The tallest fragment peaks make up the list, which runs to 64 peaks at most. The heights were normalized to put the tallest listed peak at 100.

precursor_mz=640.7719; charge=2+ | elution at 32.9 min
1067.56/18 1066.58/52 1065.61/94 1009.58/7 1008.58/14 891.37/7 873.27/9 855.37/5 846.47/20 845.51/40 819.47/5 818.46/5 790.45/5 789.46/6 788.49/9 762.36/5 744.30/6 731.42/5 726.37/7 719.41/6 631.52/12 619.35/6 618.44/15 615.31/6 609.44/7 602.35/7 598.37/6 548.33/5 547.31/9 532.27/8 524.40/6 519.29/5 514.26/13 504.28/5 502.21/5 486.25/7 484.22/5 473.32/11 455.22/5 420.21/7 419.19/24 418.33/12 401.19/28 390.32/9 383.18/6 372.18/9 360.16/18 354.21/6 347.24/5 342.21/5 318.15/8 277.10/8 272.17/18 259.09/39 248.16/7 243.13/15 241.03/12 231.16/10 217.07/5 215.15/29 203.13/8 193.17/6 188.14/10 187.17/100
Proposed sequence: SDDTITEELEE
Est. probability: 99%
Modified residues: none; Elemental formula: C51H81N11O27; Mass error: -0.9 ppm; Explained intensity: 26%; Bond coverage: 7 of 10; Measured neutral mass: 1279.529 Da; Order not shown by the fragments: S1-D2, T6-E7
Assignments: {"b2": 203.13, "y2-H2O": 259.09, "y2": 277.10, "b3": 318.15, "y3-H2O": 372.18, "y3": 390.32, "b4-H2O": 401.19, "b4": 419.19, "b4 isotope": 420.21, "a5": 504.28, "b5-H2O": 514.26, "y4": 519.29, "b5": 532.27, "b6-H2O": 615.31, "parent-H2O++": 631.52, "y6-H2O": 731.42, "b7-H2O": 744.30, "b7": 762.36, "b8-H2O": 873.27, "b8": 891.37}

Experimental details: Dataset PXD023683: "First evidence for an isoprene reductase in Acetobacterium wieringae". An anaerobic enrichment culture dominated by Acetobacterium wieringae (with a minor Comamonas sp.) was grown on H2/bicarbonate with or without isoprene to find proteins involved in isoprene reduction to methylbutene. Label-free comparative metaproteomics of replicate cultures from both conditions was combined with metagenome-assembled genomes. Recorded for this sample: organism: enrichment culture (Acetobacterium wieringae and Comamonas sp.); material: cells; medium: H2/bicarbonate minimal medium; treatment: no isoprene; time: 10 days. Digestion protease: trypsin. MS/MS on Orbitrap Fusion Lumos, fragmentation by HCD. Fragment m/z values are accurate only to about 0.5.